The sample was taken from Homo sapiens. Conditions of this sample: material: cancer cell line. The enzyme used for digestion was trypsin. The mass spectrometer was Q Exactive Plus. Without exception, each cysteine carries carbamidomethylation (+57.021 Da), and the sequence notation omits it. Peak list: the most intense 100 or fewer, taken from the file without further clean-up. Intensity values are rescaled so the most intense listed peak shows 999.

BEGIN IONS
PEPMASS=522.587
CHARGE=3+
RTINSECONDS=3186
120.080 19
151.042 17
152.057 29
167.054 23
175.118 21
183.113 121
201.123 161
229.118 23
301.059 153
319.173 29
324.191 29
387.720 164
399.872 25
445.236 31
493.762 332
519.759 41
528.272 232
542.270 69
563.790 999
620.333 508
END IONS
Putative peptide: EVLAS[+79.9663]PDRLWGSR (prob. 0.99)
Backbone bonds with an ion: 6 of 12
Protein match: 182 kDa tankyrase-1-binding protein (TNKS1BP1, Q9C0C2)
Measured neutral mass: 1564.739 Da
Order taken from the database: E1-V2, L3-S5, R8-W10, G11-S12
Annotated peaks:
- y1, 175.118
- a2, 201.123
- b2, 229.118
- y3, 319.173
- b3-H2O, 324.191
- y6(2+), 387.720
- y7(2+), 445.236
- y8(2+), 493.762
- y9-H3PO4(2+), 528.272
- y10-H3PO4(2+), 563.790
- y11-H3PO4(2+), 620.333